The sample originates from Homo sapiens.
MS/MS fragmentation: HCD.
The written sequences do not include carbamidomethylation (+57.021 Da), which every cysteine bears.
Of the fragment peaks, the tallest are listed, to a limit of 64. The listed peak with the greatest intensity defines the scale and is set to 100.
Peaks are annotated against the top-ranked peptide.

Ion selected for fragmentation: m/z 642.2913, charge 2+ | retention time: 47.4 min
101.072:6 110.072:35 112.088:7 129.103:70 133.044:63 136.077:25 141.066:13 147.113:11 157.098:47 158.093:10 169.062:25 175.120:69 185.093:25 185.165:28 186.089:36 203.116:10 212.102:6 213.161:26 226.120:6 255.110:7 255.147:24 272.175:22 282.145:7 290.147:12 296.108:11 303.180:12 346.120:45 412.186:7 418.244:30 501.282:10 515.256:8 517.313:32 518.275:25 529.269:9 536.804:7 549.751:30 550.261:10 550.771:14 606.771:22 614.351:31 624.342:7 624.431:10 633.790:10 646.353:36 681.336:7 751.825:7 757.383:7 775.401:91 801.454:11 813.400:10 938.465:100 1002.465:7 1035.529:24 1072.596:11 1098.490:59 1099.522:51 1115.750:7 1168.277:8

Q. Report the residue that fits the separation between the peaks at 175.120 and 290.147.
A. It works out to 115.027, which fits aspartate (D) (residue mass 115.027).

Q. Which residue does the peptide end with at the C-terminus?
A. Residue: arginine (R).

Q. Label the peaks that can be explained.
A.
* 175.120 = y(1)
* 290.147 = y(2)
* 418.244 = y(3)
* 517.313 = y(4)
* 646.353 = y(5)
* 775.401 = y(6)
* 938.465 = y(7)
* 1098.490 = y(8)
* 549.751 = y(8)^2+
* 606.771 = y(9)^2+
* 186.089 = b(2)
* 346.120 = b(3)
* 757.383 = y(6)-H2O
* 169.062 = b(2)-NH3
* 158.093 = a(2)
* 112.088 = Imm-R-NH3
* 133.044 = Imm-C(cam)
* 136.077 = Imm-Y

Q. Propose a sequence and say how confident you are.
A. ANCYEEVKDR (prob. 99%)

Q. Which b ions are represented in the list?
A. b2 and b3.

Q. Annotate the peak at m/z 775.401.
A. The signal at m/z 775.401 corresponds to y(6), namely the last 6 residues (EEVKDR), charge 1+.